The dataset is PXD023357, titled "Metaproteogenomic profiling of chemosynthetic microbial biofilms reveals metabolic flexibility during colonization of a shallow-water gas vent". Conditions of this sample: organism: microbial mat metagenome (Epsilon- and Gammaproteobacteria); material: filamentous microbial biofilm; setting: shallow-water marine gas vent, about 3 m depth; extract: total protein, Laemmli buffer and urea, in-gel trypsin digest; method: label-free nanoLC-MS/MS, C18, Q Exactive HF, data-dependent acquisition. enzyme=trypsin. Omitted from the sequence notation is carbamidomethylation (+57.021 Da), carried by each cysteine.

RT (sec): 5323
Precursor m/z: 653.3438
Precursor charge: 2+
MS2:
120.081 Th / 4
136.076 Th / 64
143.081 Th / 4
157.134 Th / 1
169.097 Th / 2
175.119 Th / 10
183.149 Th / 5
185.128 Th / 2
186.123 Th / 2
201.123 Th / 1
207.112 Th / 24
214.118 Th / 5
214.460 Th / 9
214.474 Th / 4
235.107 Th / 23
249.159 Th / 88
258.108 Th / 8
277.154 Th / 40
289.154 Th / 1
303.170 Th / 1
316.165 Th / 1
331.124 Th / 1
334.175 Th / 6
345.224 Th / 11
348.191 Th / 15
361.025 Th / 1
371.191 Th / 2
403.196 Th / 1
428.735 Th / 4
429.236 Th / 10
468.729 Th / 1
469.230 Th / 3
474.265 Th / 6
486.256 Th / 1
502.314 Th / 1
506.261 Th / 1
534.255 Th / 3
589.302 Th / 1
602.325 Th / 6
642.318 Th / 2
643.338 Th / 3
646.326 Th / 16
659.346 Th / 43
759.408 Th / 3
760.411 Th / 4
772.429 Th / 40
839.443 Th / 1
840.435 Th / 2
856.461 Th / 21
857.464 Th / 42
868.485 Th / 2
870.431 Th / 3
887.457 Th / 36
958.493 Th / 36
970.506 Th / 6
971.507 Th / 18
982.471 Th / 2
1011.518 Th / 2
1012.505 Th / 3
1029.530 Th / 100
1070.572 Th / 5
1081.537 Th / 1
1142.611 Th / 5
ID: no reliable match